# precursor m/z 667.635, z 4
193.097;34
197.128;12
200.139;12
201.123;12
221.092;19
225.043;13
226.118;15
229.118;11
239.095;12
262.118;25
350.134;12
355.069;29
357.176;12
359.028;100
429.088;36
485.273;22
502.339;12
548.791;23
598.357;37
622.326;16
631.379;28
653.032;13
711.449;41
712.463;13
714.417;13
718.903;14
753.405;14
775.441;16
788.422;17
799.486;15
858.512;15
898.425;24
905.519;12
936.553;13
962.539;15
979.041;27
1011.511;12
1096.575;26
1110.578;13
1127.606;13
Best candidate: KLQDILPQIIHQLGPDNLENLKK (almost certain)
Chemical formula: C120H203N33O35; Calculated monoisotopic mass: 2666.5119 Da; Explained intensity: 38%; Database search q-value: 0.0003
Peak annotations: 502.339 (y_4), 631.379 (y_5), 858.512 (y_7), 1127.606 (y_10), 753.405 (y_13(2+)), 979.041 (y_17(2+)), 653.032 (y_17(3+)), 485.273 (b_4), 598.357 (b_5), 711.449 (b_6), 936.553 (b_8), 714.417 (b_12(2+)), 799.486 (b_14(2+)), 905.519 (b_16(2+)), 962.539 (b_17(2+)), 1110.578 (y_10-NH3), 357.176 (internal LQD)

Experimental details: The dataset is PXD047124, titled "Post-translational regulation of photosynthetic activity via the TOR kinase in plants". The analysed material came from Nicotiana benthamiana. Conditions of this sample: material: leaf; treatment: vehicle (DMSO). The sample was digested using trypsin. Acquired on Q Exactive with HCD.